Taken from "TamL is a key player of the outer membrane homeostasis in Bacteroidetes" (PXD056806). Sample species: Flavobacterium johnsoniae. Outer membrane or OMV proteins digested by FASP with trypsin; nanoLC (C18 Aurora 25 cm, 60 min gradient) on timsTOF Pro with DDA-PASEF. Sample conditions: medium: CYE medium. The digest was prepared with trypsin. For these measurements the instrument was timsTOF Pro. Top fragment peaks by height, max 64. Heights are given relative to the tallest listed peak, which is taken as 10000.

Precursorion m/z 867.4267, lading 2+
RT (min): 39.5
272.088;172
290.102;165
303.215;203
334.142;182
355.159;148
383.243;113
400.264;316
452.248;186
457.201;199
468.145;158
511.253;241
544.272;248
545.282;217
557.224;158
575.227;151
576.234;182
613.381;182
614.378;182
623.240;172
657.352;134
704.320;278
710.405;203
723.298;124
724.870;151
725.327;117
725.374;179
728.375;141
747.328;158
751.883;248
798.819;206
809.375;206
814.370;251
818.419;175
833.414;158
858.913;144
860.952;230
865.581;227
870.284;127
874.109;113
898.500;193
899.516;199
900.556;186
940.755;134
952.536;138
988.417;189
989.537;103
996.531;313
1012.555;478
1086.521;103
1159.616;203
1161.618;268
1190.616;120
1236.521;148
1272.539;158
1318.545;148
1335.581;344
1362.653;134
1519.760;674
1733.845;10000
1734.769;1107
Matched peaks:
ion	m/z
y2	303.215
y3	400.264
y5	613.381
y8	898.500
y9	1012.555
y10	1159.616
y13^2	724.870
y14	1519.760
b6	575.227
y3-NH3	383.243
y6-H2O	710.405
y15-NH3^2	809.375
b4-H2O	355.159
b6-H2O	557.224
prec-NH3^2	858.913
prec	1733.845
y13^2 iso1	725.374
Interpretation: VDASSDFNGIDNVPKR (99%)
Theoretical neutral mass: 1732.8380 Da | Mass error: +0.5 ppm | Intensity explained: 61% | Cleavages seen: 8 of 15 | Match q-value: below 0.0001 | Precursor neutral mass: 1732.839 Da